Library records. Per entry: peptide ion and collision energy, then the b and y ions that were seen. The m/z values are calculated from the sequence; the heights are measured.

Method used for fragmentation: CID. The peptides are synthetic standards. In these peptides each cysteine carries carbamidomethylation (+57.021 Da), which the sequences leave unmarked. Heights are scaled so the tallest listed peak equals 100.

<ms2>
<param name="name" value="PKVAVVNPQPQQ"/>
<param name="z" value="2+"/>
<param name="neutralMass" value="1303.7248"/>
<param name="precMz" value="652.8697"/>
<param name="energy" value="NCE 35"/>
<mz_values>226.15 275.14 325.22 372.19 396.26 403.25 467.28 495.33 500.25 579.84 594.40 597.30 604.34 708.44 711.34 805.49 810.41 909.48 933.55 980.52 1030.60 1079.58 1158.66 1207.68</mz_values>
<intensity_values>19.4 1.3 3.4 57.0 6.2 0.5 3.4 22.8 3.2 25.2 100.0 38.6 0.7 38.7 60.9 2.4 11.0 4.7 79.3 2.4 2.2 3.7 3.1 0.1</intensity_values>
<ann>"b2" "y2" "b3" "y3" "b4" "b8 2+" "b9 2+" "b5" "y4" "b11 2+" "b6" "y5" "y11 2+" "b7" "y6" "b8" "y7" "y8" "b9" "y9" "b10" "y10" "b11" "y11"</ann>
</ms2>

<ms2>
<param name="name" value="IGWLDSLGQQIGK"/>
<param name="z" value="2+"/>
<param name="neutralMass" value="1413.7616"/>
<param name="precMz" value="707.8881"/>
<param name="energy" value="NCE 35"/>
<mz_values>204.13 317.22 357.19 372.22 445.28 470.28 473.25 529.80 573.34 585.30 622.84 630.36 651.35 672.34 743.44 785.42 830.47 842.44 945.50 970.50 1058.58 1098.56 1211.64 1244.66 1268.66 1301.68</mz_values>
<intensity_values>6.4 9.8 28.6 0.4 13.6 14.5 1.4 1.3 13.5 28.4 34.9 95.8 8.6 14.5 25.1 27.7 58.3 7.0 100.0 12.0 42.2 15.3 47.9 1.9 7.6 4.0</intensity_values>
<ann>"y2" "y3" "b3" "y7 2+" "y4" "b4" "y9 2+" "y10 2+" "y5" "b5" "y11 2+" "y6" "y12 2+" "b6" "y7" "b7" "y8" "b8" "y9" "b9" "y10" "b10" "b11" "y11" "b12" "y12"</ann>
</ms2>

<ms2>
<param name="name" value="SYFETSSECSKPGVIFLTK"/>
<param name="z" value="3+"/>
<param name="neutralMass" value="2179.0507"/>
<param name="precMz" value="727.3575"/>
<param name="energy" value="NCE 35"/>
<mz_values>248.16 251.10 311.20 361.24 389.25 398.17 437.77 501.82 508.31 527.21 545.34 621.40 625.35 628.26 653.77 689.87 715.29 720.47 730.80 733.39 776.91 777.49 780.34 802.33 827.43 874.54 891.95 910.41 931.37 965.48 966.96 1002.63 1017.48 1047.02 1089.67 1091.40 1178.43 1249.70 1306.53 1378.74 1819.82</mz_values>
<intensity_values>0.1 7.0 0.1 0.5 0.1 4.9 11.0 1.6 1.3 5.7 1.0 1.3 4.2 6.6 7.0 2.6 10.6 1.4 0.1 2.9 21.2 21.2 4.1 0.9 33.0 20.2 33.6 2.2 1.2 100.0 7.0 0.5 0.7 0.3 0.3 1.4 1.8 0.1 2.7 0.1 0.1</intensity_values>
<ann>"y2" "b2" "y5 2+" "y3" "y7 2+" "b3" "y8 2+" "y9 2+" "y4" "b4" "y10 2+" "y5" "y11 2+" "b5" "b11 2+" "y12 2+" "b6" "y6" "b13 2+" "y13 2+" "y14 2+" "y7" "b14 2+" "b7" "y15 2+" "y8" "y16 2+" "b16 2+" "b8" "y17 2+" "b17 2+" "y9" "b18 2+" "y18 2+" "y10" "b9" "b10" "y11" "b11" "y12" "b16"</ann>
</ms2>

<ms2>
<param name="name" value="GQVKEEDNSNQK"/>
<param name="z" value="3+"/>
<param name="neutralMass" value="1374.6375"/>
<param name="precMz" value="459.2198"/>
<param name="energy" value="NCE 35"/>
<mz_values>147.11 186.09 207.13 238.63 285.16 295.65 389.21 393.69 413.25 417.68 450.71 494.22 546.25 590.29 595.79 786.36 963.40 1101.48</mz_values>
<intensity_values>4.1 21.7 0.8 1.5 10.2 4.4 3.8 11.3 14.0 5.4 53.1 14.9 17.6 9.1 100.0 1.3 1.0 1.1</intensity_values>
<ann>"y1" "b2" "b4 2+" "y4 2+" "b3" "y5 2+" "y3" "b7 2+" "b4" "y7 2+" "b8 2+" "b9 2+" "y9 2+" "y5" "y10 2+" "b7" "y8" "b10"</ann>
</ms2>

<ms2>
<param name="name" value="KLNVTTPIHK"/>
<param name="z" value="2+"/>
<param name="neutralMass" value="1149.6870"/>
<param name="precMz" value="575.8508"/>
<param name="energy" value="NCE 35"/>
<mz_values>242.19 284.17 298.18 329.20 356.23 397.26 398.24 434.27 455.26 455.30 494.31 502.80 511.80 556.35 595.36 657.39 696.40 754.45 795.47 867.53 909.52 1004.59 1022.60</mz_values>
<intensity_values>9.3 16.2 2.1 0.6 3.1 2.5 3.1 1.1 22.5 22.5 43.8 84.5 100.0 10.0 18.5 18.3 68.2 3.8 25.4 94.9 72.2 48.3 56.1</intensity_values>
<ann>"b2" "y2" "y5 2+" "b6 2+" "b3" "y3" "y7 2+" "b8 2+" "y8 2+" "b4" "y4" "b9 2+" "y9 2+" "b5" "y5" "b6" "y6" "b7" "y7" "b8" "y8" "b9" "y9"</ann>
</ms2>

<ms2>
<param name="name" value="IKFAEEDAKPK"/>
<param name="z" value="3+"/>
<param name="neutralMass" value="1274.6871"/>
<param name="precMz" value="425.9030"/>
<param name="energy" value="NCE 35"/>
<mz_values>121.60 147.11 186.63 195.13 222.15 230.65 242.19 244.17 279.67 295.17 344.19 359.69 372.26 389.25 408.71 417.21 443.30 444.23 452.72 460.29 516.77 558.32 565.30 581.81 589.33 687.37 718.38 816.41 833.40 887.45 904.44 1032.54 1034.52</mz_values>
<intensity_values>0.1 2.1 0.6 1.6 61.5 0.4 53.0 39.5 24.1 6.1 19.1 14.8 15.0 14.3 19.7 15.0 37.8 63.8 2.4 5.1 3.1 45.2 6.8 100.0 22.7 25.7 7.8 27.4 27.5 4.8 3.4 1.2 2.5</intensity_values>
<ann>"b2 2+" "y1" "y3 2+" "b3 2+" "y4 2+" "b4 2+" "b2" "y2" "y5 2+" "b5 2+" "y6 2+" "b6 2+" "y3" "b3" "y7 2+" "b7 2+" "y4" "y8 2+" "b8 2+" "b4" "b9 2+" "y5" "b10 2+" "y10 2+" "b5" "y6" "b6" "y7" "b7" "y8" "b8" "b9" "y9"</ann>
</ms2>

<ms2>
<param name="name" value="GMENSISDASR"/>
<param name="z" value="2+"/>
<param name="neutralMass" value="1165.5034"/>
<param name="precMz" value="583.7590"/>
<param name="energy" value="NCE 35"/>
<mz_values>175.12 189.07 262.15 268.13 318.11 333.19 368.19 425.21 432.15 448.22 489.73 519.19 535.25 555.25 632.27 648.33 719.30 735.36 834.33 849.41 905.37 978.45 992.40</mz_values>
<intensity_values>2.4 4.6 11.3 0.4 6.5 11.6 0.8 1.2 7.6 24.8 30.0 17.2 100.0 22.4 27.2 33.3 5.9 21.4 6.6 28.6 7.5 15.8 5.0</intensity_values>
<ann>"y1" "b2" "y2" "y5 2+" "b3" "y3" "y7 2+" "y8 2+" "b4" "y4" "y9 2+" "b5" "y5" "y10 2+" "b6" "y6" "b7" "y7" "b8" "y8" "b9" "y9" "b10"</ann>
</ms2>

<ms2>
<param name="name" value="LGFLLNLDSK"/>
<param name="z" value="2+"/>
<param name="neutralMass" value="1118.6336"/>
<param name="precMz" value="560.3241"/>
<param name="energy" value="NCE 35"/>
<mz_values>171.11 234.14 318.18 345.20 349.17 401.74 431.27 462.26 475.27 503.78 544.35 576.30 658.39 689.38 771.48 802.47 886.50 949.54 973.54 1006.56</mz_values>
<intensity_values>3.6 29.1 37.8 1.1 33.0 1.1 32.9 55.5 42.5 4.6 41.7 82.7 15.0 100.0 15.9 45.1 41.8 26.2 4.5 17.6</intensity_values>
<ann>"b2" "y2" "b3" "y6 2+" "y3" "y7 2+" "b4" "y4" "y8 2+" "y9 2+" "b5" "y5" "b6" "y6" "b7" "y7" "b8" "y8" "b9" "y9"</ann>
</ms2>

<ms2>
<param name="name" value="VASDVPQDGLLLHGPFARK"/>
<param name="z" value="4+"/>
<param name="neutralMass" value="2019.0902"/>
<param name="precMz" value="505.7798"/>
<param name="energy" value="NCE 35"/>
<mz_values>147.11 171.11 174.44 225.80 258.14 261.16 271.49 303.21 309.69 338.20 346.88 373.17 374.25 384.57 403.58 406.73 441.92 463.27 472.24 484.61 516.96 519.81 521.32 549.98 569.29 576.36 588.32 604.87 625.34 641.01 662.38 673.36 675.39 697.35 701.87 726.41 750.40 774.94 812.38 812.45 824.47 869.40 881.98 925.50 925.54 937.50 961.02 982.48 1038.62 1095.57</mz_values>
<intensity_values>0.2 8.8 0.1 8.8 1.3 0.6 0.2 1.2 1.2 1.9 3.1 8.5 2.8 2.1 5.0 8.6 10.4 19.8 27.3 10.5 100.0 36.8 5.4 18.8 5.1 16.2 6.3 52.4 5.4 29.7 97.9 2.5 4.1 1.9 2.8 18.0 0.5 48.0 1.2 1.2 3.0 3.1 2.1 0.3 0.3 0.1 0.1 1.5 0.1 0.5</intensity_values>
<ann>"y1" "b2" "y4 3+" "y6 3+" "b3" "y4 2+" "y7 3+" "y2" "y5 2+" "y6 2+" "y9 3+" "b4" "y3" "y10 3+" "y11 3+" "y7 2+" "y12 3+" "y8 2+" "b5" "y13 3+" "y14 3+" "y9 2+" "y4" "y15 3+" "b6" "y10 2+" "y16 3+" "y11 2+" "b18 3+" "y18 3+" "y12 2+" "b13 2+" "y6" "b7" "b14 2+" "y13 2+" "b15 2+" "y14 2+" "b8" "y7" "y15 2+" "b9" "y16 2+" "y17 2+" "y8" "b18 2+" "y18 2+" "b10" "y9" "b11"</ann>
</ms2>

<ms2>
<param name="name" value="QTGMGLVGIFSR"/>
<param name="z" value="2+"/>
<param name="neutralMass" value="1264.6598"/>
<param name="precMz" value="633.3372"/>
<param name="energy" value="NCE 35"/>
<mz_values>230.11 262.15 287.14 339.70 409.22 418.18 424.75 475.20 490.27 518.78 522.30 569.31 579.32 588.28 678.39 687.35 744.37 791.48 848.50 857.45 979.54 1004.52 1036.56 1091.56 1137.61</mz_values>
<intensity_values>4.4 6.4 1.7 0.3 61.6 5.7 0.4 2.0 3.7 4.8 9.9 3.7 100.0 5.2 54.1 9.4 1.3 8.4 30.8 9.9 3.6 2.5 19.5 1.4 2.0</intensity_values>
<ann>"b2" "y2" "b3" "y6 2+" "y3" "b4" "y8 2+" "b5" "y9 2+" "y10 2+" "y4" "y11 2+" "y5" "b6" "y6" "b7" "b8" "y7" "y8" "b9" "y9" "b10" "y10" "b11" "y11"</ann>
</ms2>

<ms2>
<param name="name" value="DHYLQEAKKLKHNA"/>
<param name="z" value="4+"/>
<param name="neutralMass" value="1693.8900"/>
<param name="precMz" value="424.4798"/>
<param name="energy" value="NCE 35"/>
<mz_values>127.05 157.09 171.08 194.78 204.10 235.13 253.09 265.12 280.18 291.67 303.86 329.15 329.16 341.16 355.72 389.56 393.67 416.16 429.19 452.25 455.29 469.25 481.61 497.94 519.81 527.29 529.24 535.95 557.29 582.34 583.84 613.83 640.38 657.30 677.88 710.43 746.41 786.34 790.44 803.43 838.53 857.38 909.56 985.47 1113.57</mz_values>
<intensity_values>0.1 0.1 0.1 0.1 3.2 2.2 19.3 0.2 1.4 2.2 23.4 3.1 3.1 6.1 1.5 2.8 5.1 100.0 0.1 4.4 16.6 1.6 55.2 6.3 16.7 2.1 12.0 24.6 1.6 2.0 7.2 0.8 2.4 2.8 3.4 1.8 0.6 3.6 0.1 0.1 0.1 0.4 0.1 0.2 0.1</intensity_values>
<ann>"b2 2+" "y4 3+" "y3 2+" "y5 3+" "y2" "y4 2+" "b2" "b4 2+" "y7 3+" "y5 2+" "y8 3+" "b5 2+" "b8 3+" "y3" "y6 2+" "y10 3+" "b6 2+" "b3" "b7 2+" "b11 3+" "y8 2+" "y4" "y12 3+" "b12 3+" "y9 2+" "y13 3+" "b4" "b13 3+" "b9 2+" "y5" "y10 2+" "b10 2+" "y11 2+" "b5" "b11 2+" "y6" "b12 2+" "b6" "y13 2+" "b13 2+" "y7" "b7" "y8" "b8" "b9"</ann>
</ms2>

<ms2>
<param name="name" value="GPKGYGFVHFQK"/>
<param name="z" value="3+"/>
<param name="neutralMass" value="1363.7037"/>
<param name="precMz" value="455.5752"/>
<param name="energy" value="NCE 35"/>
<mz_values>138.09 142.09 147.11 155.08 170.60 211.62 275.17 280.15 280.64 283.18 329.69 340.20 354.18 403.71 422.24 431.73 472.24 503.26 541.77 545.78 559.30 560.28 605.82 609.81 654.35 658.37 707.35 805.44 806.42 862.46 943.48 1025.52 1082.54 1090.55</mz_values>
<intensity_values>0.2 0.1 7.8 6.7 0.3 0.2 7.3 60.6 60.6 12.6 24.0 42.6 6.7 11.4 58.3 21.0 40.9 8.0 55.7 15.1 100.0 53.4 55.4 82.5 1.2 25.2 63.2 1.9 37.5 6.5 2.6 0.3 1.8 0.5</intensity_values>
<ann>"y2 2+" "b3 2+" "y1" "b2" "b4 2+" "y3 2+" "y2" "y4 2+" "b6 2+" "b3" "y5 2+" "b4" "b7 2+" "b8 2+" "y3" "y7 2+" "b9 2+" "b5" "y9 2+" "b10 2+" "y4" "b6" "y10 2+" "b11 2+" "y11 2+" "y5" "b7" "y6" "b8" "y7" "b9" "y8" "y9" "b10"</ann>
</ms2>

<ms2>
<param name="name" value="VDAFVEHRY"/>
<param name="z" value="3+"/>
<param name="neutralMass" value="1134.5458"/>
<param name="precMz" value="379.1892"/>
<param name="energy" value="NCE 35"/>
<mz_values>182.08 215.10 238.12 286.14 302.65 338.18 352.18 399.69 425.71 433.21 461.23 475.24 477.74 518.75 532.28 604.28 661.32 703.35 798.38 850.42</mz_values>
<intensity_values>2.8 13.7 1.1 1.2 0.5 0.9 5.1 0.1 5.8 0.8 92.1 5.6 1.6 100.0 0.8 1.9 0.1 1.3 0.1 0.1</intensity_values>
<ann>"y1" "b2" "y3 2+" "b3" "y4 2+" "y2" "y5 2+" "b7 2+" "y6 2+" "b4" "y7 2+" "y3" "b8 2+" "y8 2+" "b5" "y4" "b6" "y5" "b7" "y6"</ann>
</ms2>

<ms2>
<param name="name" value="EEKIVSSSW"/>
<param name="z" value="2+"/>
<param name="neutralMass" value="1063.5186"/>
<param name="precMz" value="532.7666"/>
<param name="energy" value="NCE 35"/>
<mz_values>205.10 259.09 292.13 300.17 379.16 387.19 387.21 403.72 466.19 468.25 500.27 565.26 599.34 678.35 686.37 773.40 806.44 860.44 935.48</mz_values>
<intensity_values>34.3 1.5 33.7 0.1 16.9 1.7 1.7 0.8 100.0 1.1 7.3 22.5 19.6 8.8 3.9 4.1 13.1 13.0 0.2</intensity_values>
<ann>"y1" "b2" "y2" "b5 2+" "y3" "b3" "b7 2+" "y7 2+" "y4" "y8 2+" "b4" "y5" "b5" "y6" "b6" "b7" "y7" "b8" "y8"</ann>
</ms2>